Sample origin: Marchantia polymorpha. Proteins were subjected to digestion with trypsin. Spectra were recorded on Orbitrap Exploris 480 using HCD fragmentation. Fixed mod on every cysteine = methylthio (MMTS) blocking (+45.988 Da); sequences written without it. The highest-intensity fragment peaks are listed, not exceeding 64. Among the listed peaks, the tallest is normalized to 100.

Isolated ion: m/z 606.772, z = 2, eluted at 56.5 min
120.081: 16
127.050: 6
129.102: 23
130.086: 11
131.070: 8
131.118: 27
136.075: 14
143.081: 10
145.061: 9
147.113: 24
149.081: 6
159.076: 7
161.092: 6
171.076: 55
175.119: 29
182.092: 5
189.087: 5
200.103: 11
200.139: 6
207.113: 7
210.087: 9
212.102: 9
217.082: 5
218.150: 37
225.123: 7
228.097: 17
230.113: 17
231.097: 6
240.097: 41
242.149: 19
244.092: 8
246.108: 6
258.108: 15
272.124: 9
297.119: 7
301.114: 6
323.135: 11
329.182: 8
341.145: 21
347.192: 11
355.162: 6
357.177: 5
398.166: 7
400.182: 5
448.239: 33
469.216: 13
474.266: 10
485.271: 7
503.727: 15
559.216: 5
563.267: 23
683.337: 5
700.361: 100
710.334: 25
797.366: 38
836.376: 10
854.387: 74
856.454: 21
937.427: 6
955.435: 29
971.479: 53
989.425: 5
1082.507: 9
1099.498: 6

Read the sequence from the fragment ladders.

With m/z 606.772 and charge 2+, the precursor has a neutral mass of 1211.529 Da.

The y ions, taken from the C-terminus, build up from water plus a proton (19.018):
y1 147.113: +128.095 = K
y2 218.150: +71.037 = A
y3 347.192: +129.042 = E
y4 448.239: +101.047 = T
y5 563.267: +115.028 = D
y6 710.334: +147.067 = F
y7 797.366: +87.032 = S
y8 854.387: +57.021 = G
y9 955.435: +101.048 = T
y11 1099.498: +144.063 = a gap that could be G + S
Delta (MH+ - last y): 113.04 = A with the terminal +42.01

We read the b series from the N-terminus, starting from a proton (1.007):
b? 171.076: +170.069 = a gap, left open
b? 258.108: +87.032 = S

Given the precursor mass, the b ion at 171.076 and the y ion at 1099.498 break bonds that are 57.03 apart: G

Match: (+42.01)-AGSTGSFDTEAK, calculated mass 1211.531 Da.

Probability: 0.99
Matched peaks:
  147.11 y1
  218.15 y2
  347.19 y3
  448.24 y4
  563.27 y5
  710.33 y6
  797.37 y7
  854.39 y8
  955.44 y9
  1099.50 y11
  171.08 b2
  258.11 b3
  129.10 y1-H2O
  130.09 y1-NH3
  200.14 y2-H2O
  329.18 y3-H2O
  836.38 y8-H2O
  937.43 y9-H2O
  469.22 y9-H2O++
  240.10 b3-H2O
  341.15 b4-H2O
  398.17 b5-H2O
  143.08 a2
  230.11 a3
  127.05 int(GS-H2O)
  145.06 int(GS)
  159.08 int(TG)
  161.09 int(ST-CO)
  189.09 int(ST)
  217.08 int(DT)
  228.10 int(GST-H2O)
  231.10 int(TE)
  246.11 int(GST)
  120.08 Imm-F